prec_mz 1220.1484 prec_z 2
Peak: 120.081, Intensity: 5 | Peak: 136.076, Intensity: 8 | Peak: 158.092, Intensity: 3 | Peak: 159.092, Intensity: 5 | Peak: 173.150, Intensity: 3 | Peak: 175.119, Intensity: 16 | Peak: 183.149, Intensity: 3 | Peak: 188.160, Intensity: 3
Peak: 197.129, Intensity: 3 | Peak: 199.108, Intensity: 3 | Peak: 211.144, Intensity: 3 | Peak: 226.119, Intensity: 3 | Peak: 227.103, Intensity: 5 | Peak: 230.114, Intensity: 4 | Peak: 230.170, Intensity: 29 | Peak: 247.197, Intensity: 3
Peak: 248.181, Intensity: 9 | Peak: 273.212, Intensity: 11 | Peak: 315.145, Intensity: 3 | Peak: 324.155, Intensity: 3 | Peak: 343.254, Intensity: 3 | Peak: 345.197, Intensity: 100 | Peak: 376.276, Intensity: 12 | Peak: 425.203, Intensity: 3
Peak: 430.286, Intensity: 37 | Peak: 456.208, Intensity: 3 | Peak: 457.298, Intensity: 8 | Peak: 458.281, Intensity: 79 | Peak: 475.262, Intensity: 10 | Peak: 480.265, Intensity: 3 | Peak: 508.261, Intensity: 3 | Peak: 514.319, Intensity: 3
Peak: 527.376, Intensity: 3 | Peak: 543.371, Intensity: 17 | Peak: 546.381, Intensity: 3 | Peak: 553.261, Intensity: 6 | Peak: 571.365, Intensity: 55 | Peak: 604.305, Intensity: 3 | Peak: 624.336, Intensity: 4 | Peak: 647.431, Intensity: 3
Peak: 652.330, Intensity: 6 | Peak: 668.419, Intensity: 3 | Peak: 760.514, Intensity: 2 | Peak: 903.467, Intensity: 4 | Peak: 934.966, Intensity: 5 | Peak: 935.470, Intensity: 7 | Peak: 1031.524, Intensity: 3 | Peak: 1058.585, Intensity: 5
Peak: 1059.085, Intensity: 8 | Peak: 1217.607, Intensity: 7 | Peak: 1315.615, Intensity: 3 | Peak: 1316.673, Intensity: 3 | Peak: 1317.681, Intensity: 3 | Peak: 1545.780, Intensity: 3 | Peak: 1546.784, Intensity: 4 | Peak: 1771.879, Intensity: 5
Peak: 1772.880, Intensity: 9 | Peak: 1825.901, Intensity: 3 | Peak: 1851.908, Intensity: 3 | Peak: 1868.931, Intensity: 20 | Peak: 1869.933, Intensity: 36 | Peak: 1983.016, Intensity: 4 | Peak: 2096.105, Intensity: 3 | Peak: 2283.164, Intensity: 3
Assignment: [+229.1629]-DILPPETQVWQWIEQTAR [0.99]
Error: +1.0 ppm | Bonds covered: 12 of 17
Fragment ions: y1 (175.12), y4 (475.26), y5 (604.31), y7 (903.47), y8 (1031.52), y9 (1217.61), y10 (1316.67), y12 (1545.78), y14 (1771.88), y15 (1868.93), y15++ (934.97), b1 (345.20), b2 (458.28), b3 (571.37), b4 (668.42), y1-NH3 (158.09), y15-NH3 (1851.91), a2 (430.29), a3 (543.37), internal-LP-CO (183.15), internal-PE-CO (199.11), internal-LP (211.14), internal-PE (227.10), internal-TQ (230.11), internal-WQ (315.15), internal-PPE (324.16), internal-PPET (425.20), internal-PETQ (456.21), internal-PPETQ (553.26), internal-PPETQV (652.33), W immonium (159.09), whole tag (230.17), y15++ M+1 (935.47), y10 M+1 (1317.68), y12 M+1 (1546.78), y14 M+1 (1772.88), y15 M+1 (1869.93)

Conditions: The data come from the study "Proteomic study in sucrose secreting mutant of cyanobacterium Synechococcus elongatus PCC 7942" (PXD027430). The sample originates from Synechococcus elongatus PCC 7942 = FACHB-805. Sample details: strain: PCC 7942. Cleavage enzyme: trypsin. The instrument used was Q Exactive HF.